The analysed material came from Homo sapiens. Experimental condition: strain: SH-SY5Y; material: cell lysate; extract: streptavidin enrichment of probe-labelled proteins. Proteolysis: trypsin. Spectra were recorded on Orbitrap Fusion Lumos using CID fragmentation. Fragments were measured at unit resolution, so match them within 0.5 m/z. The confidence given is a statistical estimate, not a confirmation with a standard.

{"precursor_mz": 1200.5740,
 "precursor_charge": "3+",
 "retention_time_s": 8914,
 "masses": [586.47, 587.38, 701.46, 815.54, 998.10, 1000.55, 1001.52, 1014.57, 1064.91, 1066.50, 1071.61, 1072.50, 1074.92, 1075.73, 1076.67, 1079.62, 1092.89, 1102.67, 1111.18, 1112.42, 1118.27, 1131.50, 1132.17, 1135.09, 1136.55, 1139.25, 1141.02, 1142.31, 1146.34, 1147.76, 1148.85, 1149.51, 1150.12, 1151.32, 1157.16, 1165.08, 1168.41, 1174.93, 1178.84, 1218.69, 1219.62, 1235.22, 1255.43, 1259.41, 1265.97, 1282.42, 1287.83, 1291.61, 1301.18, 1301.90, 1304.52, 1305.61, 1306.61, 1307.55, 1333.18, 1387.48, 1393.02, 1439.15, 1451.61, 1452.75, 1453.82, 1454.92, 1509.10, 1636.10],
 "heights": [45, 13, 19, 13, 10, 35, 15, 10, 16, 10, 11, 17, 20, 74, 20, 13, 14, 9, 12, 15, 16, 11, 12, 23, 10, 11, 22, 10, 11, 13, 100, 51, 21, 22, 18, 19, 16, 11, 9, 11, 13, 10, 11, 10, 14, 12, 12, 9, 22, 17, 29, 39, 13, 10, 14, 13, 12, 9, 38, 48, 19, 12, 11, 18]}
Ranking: {"M(ox)YHDDDLADLVFPSSATADTSIFAGQNDPLK(tmt)": "strong"}
PTMs: oxidation on M1 and a TMT 6/10/11-plex tag on K31; Elemental formula: C155[13C]4H240N37[15N]O55S; Monoisotopic mass: 3598.6976 Da; Precursor error: +0.7 ppm; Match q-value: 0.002; Protein: Microtubule-associated protein 4 (MAP4, P27816); Location: 143-173
Assignments: y20(2+) at 1148.85, y26-H2O(2+) at 1452.75, y3 at 586.47, b12 at 1451.61, y7 at 1000.55, b11 at 1304.52, b21(2+) at 1135.09, y19(2+) at 1074.92, y4 at 701.46, y7 isotope at 1001.52, y5 at 815.54, y3 isotope at 587.38, y9 at 1218.69, y8 at 1071.61, b24-H2O(2+) at 1291.61